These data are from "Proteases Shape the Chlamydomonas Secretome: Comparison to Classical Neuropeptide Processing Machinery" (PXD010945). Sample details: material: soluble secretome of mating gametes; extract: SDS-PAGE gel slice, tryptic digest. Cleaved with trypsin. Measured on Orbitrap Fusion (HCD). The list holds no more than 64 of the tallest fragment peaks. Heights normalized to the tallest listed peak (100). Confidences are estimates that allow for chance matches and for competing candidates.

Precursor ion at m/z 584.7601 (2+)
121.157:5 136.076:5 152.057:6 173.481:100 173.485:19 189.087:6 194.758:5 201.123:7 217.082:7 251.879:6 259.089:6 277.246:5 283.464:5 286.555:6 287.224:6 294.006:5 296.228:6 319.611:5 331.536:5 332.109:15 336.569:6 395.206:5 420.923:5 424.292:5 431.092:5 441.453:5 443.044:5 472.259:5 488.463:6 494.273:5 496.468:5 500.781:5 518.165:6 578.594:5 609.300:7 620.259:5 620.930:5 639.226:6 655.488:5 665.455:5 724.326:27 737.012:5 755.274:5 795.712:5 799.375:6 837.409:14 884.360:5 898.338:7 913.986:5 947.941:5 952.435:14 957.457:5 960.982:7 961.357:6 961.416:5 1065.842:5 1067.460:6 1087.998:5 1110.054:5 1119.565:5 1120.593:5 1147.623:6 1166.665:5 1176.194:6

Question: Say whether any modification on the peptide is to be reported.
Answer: No, there is none to report.

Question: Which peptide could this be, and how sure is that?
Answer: TDDIDDFTAR [0.99]

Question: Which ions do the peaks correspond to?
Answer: y6 at 724.326 | b3 at 332.109 | y7 at 837.409 | y8 at 952.435 | b2 at 217.082 | y5 at 609.300 | a2 at 189.087 | y9 at 1067.460 | y4 at 494.273

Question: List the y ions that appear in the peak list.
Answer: y4, y5, y6, y7, y8 and y9.

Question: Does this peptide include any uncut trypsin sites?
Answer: None were missed.